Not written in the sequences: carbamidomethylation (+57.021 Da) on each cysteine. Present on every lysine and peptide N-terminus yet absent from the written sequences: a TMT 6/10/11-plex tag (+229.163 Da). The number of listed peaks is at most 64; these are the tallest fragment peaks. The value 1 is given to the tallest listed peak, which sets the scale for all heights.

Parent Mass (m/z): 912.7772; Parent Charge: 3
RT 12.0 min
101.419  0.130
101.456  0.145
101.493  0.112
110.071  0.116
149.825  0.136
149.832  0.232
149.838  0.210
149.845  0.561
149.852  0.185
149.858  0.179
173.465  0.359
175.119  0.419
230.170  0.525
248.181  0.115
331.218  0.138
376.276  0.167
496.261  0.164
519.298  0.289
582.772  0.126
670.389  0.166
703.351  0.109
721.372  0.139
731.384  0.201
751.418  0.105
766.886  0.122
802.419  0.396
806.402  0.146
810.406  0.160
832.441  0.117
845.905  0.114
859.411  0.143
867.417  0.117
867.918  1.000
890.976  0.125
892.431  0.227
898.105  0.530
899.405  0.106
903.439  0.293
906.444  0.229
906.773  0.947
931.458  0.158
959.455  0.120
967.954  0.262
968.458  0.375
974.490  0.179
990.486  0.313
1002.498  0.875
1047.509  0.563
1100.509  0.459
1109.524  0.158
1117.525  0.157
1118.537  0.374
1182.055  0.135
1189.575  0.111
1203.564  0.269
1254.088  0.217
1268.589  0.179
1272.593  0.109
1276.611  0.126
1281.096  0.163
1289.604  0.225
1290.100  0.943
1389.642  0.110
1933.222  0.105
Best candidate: TTSW[Oxidation]NRPTGTGQSDAEATQQAQR [0.90]
PTMs: oxidation on W4
Molecular formula: C108[13C]4H179N36[15N]O43
Calculated mass: 2735.3062 Da
Bond coverage: 13 of 22
Protein: E3 ubiquitin-protein ligase RSP5 (RSP5, G0S9J5)
Precursor neutral mass: 2735.310 Da
Residues whose order the peaks leave open: T2-S3, N5-R6, P7-T10, G11-Q12, T18-Q20, A21-Q22
Peak assignments: 175.119 [y(1)], 731.384 [y(6)], 802.419 [y(7)], 931.458 [y(8)], 1002.498 [y(9)], 1117.525 [y(10)], 1389.642 [y(13)], 1109.524 [y(20)++], 1203.564 [y(22)++], 331.218 [b(1)], 519.298 [b(3)], 721.372 [b(4)], 496.261 [b(6)++], 766.886 [b(12)++], 810.406 [b(13)++], 867.918 [b(14)++], 903.439 [b(15)++], 967.954 [b(16)++], 1182.055 [b(20)++], 1100.509 [y(10)-NH3], 703.351 [b(4)-H2O], 974.490 [b(6)-NH3], 859.411 [b(14)-NH3++], 959.455 [b(16)-NH3++], 1272.593 [b(22)-H2O++], 906.773 [precursor-H2O+++], 230.170 [cleaved tag], 968.458 [b(16)++ isotope]

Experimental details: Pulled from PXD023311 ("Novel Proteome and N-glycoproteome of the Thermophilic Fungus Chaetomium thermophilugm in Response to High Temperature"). Organism(s): Thermochaetoides thermophila. Experimental condition: strain: CGMCC 3.17990; material: mycelium; medium: CCM medium; time: 3 days growth; temperature: 30, 50 and 55 °C mixed in one TMT set; fraction: 4. Proteins were proteolysed with trypsin. Recorded with HCD fragmentation (instrument: Q Exactive Plus).